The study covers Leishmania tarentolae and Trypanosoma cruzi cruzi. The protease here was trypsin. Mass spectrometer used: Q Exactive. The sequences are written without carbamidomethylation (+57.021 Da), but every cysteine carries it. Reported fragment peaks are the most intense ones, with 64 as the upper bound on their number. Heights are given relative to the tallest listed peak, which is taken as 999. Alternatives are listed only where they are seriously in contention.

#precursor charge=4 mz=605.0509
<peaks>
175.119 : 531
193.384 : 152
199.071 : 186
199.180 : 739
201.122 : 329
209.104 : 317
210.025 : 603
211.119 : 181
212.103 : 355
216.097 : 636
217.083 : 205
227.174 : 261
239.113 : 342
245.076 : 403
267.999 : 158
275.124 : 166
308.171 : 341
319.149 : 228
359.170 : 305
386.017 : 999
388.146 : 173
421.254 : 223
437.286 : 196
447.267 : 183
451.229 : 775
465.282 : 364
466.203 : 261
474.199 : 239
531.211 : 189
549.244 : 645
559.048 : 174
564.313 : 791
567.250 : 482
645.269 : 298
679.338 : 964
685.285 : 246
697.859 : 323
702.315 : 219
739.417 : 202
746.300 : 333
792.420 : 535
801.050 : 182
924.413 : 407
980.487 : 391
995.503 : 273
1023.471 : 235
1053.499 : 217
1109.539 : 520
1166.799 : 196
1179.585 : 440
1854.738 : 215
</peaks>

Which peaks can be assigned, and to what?
175.119 y1+ | 451.229 y3+ | 564.313 y4+ | 679.338 y5+ | 792.420 y6+ | 980.487 y8+ | 1179.585 y10+ | 697.859 y12++ | 209.104 b2+ | 466.203 b4+ | 567.250 b5+ | 924.413 b8+ | 1023.471 b9+ | 319.149 b3-H2O+ | 549.244 b5-H2O+ | 275.124 b5-H2O++ | 217.083 internal DE-CO | 245.076 internal DE

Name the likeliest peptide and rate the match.
#1 HAQETLDEVSKAQGMLDLFER: 0.99

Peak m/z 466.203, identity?
The annotation at m/z 466.203 is b4+, which stands for the first 4 residues (HAQE), charge 1+.

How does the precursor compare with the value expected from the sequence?
The m/z should be 605.0496 in theory, so the error is +2.2 ppm.

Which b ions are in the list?
b2, b4, b5, b8 and b9.

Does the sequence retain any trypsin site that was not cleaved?
1 missed: after K11.